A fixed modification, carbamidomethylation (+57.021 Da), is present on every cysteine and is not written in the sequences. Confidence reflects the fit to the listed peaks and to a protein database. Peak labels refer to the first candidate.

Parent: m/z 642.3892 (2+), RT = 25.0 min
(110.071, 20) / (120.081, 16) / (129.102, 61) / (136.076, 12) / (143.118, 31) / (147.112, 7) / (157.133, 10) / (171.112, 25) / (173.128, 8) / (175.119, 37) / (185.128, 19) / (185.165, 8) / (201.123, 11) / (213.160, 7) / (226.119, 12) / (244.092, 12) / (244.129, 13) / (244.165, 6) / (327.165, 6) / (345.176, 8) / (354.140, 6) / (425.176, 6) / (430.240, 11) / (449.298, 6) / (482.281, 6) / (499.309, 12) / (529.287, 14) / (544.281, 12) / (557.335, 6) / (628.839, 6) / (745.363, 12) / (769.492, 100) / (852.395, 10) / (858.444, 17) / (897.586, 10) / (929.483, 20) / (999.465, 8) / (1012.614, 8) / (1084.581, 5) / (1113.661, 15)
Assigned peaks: 175.12 y1 | 769.49 y7 | 897.59 y8 | 449.30 y8++ | 1012.61 y9 | 1113.66 y10 | 557.34 y10++ | 171.11 b2 | 143.12 a2 | 244.17 a3 | 327.17 int(TDK-H2O) | 345.18 int(TDK)
Likeliest peptide: AVTDKPSIIALR
Certainty: high
Other candidates: none
Calculated mass: 1282.7609 Da
Intensity explained: 42%
Bonds covered: 5 of 11
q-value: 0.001
Precursor neutral mass: 1282.764 Da
Order not fixed by the main ion series: A1-V2, P6-L11

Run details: Recorded for this sample: organism: Homo sapiens; material: ancient dental calculus; protein fraction: insoluble (GuHCl). Proteins were cut into peptides with trypsin.